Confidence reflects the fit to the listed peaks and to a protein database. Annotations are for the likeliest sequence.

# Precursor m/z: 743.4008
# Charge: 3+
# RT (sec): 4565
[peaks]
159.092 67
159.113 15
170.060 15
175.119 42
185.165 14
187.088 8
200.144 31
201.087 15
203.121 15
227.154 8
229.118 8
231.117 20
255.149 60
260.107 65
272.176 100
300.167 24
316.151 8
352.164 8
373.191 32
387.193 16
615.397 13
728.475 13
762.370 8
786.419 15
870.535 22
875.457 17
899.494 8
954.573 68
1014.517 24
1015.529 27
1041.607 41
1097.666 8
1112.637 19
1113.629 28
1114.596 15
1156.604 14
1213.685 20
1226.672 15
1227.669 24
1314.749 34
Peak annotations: 175.119 = y1 +R; 615.397 = y5; 728.475 = y6 +I; 954.573 = y8 +PE; 1041.607 = y9 +S; 1112.637 = y10 +A; 1213.685 = y11 +T; 1314.749 = y12 +T; 300.167 = b2 +WL; 1015.529 = b9; 272.176 = a2; 1114.596 = p(2+); 201.087 = int(EA); 229.118 = int(VE); 316.151 = int(SVE); 159.092 = immonium W
Candidate sequences:
1. WLSVEAEVTTASPEIAQLKR [good]
Mods: none; Chemical formula: C99H162N26O32; Monoisotopic mass: 2227.1848 Da; Error: -1.9 ppm; Share of listed intensity explained: 51%; Cleavages seen: 9 of 19; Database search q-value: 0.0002; Precursor neutral mass: 2227.181 Da
Probably co-isolated: MQLVDITQGPLDR (2+), giving 260.107 = b2; 373.191 = b3; 899.494 = y8; 1014.517 = y9; 1226.672 = y11

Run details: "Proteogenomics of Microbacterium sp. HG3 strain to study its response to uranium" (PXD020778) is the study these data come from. Species of origin: Microbacterium sp. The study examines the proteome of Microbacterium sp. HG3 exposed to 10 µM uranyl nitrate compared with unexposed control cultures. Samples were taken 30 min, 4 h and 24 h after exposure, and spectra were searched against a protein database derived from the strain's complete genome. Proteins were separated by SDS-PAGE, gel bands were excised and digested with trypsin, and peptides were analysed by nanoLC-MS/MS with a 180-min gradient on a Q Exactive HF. Sample details: strain: HG3. The peptides come from proteins digested with trypsin. Measurements were performed with Q Exactive HF as the instrument.